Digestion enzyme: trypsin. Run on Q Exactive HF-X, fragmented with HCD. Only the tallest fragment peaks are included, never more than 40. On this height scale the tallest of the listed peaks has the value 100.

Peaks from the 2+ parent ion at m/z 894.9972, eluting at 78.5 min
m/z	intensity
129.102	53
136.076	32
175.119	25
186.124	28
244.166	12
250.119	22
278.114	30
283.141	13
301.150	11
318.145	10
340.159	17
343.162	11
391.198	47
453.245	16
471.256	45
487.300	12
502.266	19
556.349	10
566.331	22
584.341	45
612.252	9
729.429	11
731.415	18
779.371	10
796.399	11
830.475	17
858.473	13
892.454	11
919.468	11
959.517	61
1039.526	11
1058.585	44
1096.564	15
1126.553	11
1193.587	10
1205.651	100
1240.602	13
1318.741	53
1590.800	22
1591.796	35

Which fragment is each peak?
1205.651 [y10], 959.517 [y8], 1318.741 [y11], 584.341 [b6], 471.256 [b5], 1058.585 [y9], 186.124 [int GK], 175.119 [y1], 566.331 [b6-H2O], 731.415 [b7], 830.475 [b8], 453.245 [b5-H2O], 858.473 [y7], 487.300 [y4], 729.429 [y6], 343.162 [b4], 301.150 [int DGK], 556.349 [a6]

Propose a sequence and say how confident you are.
IGDGKIFVTELEQAIR, 99%

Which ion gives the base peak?
m/z 1205.651 represents y10, namely the last 10 residues (FVTELEQAIR), charge 1+.

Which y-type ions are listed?
y1, y4, y6, y7, y8, y9, y10 and y11.

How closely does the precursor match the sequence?
The deviation from the calculated m/z of 894.9964 is +0.9 ppm.